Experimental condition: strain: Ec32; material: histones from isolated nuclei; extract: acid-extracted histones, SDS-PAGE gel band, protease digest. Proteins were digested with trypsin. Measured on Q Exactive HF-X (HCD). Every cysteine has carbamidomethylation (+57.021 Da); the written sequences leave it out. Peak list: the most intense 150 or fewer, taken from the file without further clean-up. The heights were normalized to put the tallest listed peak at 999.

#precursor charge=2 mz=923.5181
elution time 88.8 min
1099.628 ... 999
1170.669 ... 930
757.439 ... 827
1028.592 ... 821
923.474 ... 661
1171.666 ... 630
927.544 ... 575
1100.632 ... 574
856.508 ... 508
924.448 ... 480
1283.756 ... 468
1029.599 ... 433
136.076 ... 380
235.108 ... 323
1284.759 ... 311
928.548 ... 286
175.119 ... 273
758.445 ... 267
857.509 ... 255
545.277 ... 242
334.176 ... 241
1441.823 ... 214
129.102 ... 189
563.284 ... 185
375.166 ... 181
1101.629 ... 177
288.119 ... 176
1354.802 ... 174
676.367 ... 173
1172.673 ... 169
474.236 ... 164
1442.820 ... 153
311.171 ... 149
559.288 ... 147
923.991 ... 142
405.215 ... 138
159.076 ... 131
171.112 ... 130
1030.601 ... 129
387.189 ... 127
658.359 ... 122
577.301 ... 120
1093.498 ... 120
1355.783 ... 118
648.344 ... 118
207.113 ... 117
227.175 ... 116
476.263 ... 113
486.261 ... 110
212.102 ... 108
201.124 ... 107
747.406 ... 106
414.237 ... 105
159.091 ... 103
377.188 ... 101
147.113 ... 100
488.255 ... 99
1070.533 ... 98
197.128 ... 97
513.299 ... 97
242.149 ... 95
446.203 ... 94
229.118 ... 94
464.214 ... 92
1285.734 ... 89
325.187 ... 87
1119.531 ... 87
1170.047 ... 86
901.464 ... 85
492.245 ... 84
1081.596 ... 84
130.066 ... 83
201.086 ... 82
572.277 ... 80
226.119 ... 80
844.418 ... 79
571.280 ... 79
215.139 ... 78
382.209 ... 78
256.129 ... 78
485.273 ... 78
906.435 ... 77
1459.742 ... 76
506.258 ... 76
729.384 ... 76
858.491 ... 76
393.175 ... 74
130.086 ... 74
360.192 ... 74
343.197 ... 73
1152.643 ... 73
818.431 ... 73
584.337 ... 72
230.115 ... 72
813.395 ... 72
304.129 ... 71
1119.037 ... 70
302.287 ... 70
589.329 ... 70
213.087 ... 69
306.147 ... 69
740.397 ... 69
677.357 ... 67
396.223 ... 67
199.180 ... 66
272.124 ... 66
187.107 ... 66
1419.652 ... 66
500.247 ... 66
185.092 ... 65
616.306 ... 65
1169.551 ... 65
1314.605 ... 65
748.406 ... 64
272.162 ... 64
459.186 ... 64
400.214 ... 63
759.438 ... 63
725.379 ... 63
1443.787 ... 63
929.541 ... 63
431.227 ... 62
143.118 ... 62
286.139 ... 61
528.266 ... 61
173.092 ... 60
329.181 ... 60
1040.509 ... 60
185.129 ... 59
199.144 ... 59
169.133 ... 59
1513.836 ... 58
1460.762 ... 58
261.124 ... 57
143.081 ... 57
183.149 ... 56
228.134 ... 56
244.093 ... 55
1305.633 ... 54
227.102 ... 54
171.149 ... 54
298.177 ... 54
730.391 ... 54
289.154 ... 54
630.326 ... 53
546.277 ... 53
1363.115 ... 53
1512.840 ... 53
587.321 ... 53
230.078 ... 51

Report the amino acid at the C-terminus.
The residue is arginine (R).

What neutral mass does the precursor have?
Subtract 1.00728 from the m/z and multiply the result by 2: 1845.022 Da.

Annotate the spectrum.
175.12 [y1] | 476.26 [y4] | 757.44 [y7] | 856.51 [y8] | 927.54 [y9] | 1028.59 [y10] | 1099.63 [y11] | 1170.67 [y12] | 1283.76 [y13] | 1354.80 [y14] | 1441.82 [y15] | 235.11 [b2] | 334.18 [b3] | 405.22 [b4] | 492.25 [b5] | 563.28 [b6] | 676.37 [b7] | 747.41 [b8] | 474.24 [b5-H2O] | 545.28 [b6-H2O] | 658.36 [b7-H2O] | 207.11 [a2] | 143.08 [int(AA)] | 143.12 [int(AV-CO)] | 159.08 [int(AS)] | 169.13 [int(VP-CO)] | 171.11 [int(AV)] | 173.09 [int(AT)] | 185.13 [int(AL)] | 197.13 [int(VP)] | 212.10 [int(ASA-H2O)] | 230.12 [int(ASA)] | 242.15 [int(AVA)] | 272.16 [int(SAL)] | 329.18 [int(AVAS)] | 343.20 [int(ASAL)] | 136.08 [Y immonium] | 546.28 [b6-H2O isotope] | 748.41 [b8 isotope] | 758.45 [y7 isotope] | 857.51 [y8 isotope] | 928.55 [y9 isotope] | 1029.60 [y10 isotope] | 1030.60 [y10 2nd isotope] | 1100.63 [y11 isotope] | 1101.63 [y11 2nd isotope] | 1171.67 [y12 isotope] | 1172.67 [y12 2nd isotope] | 1284.76 [y13 isotope] | 1442.82 [y15 isotope]

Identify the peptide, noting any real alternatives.
YAVASALAATAVPALVMAR
Confidence: 0.99

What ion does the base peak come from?
At m/z 1099.628: y11, corresponding to the last 11 residues (ATAVPALVMAR), charge 1+.

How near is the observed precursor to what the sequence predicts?
Using the theoretical m/z of 923.5164, one obtains an error of +1.8 ppm.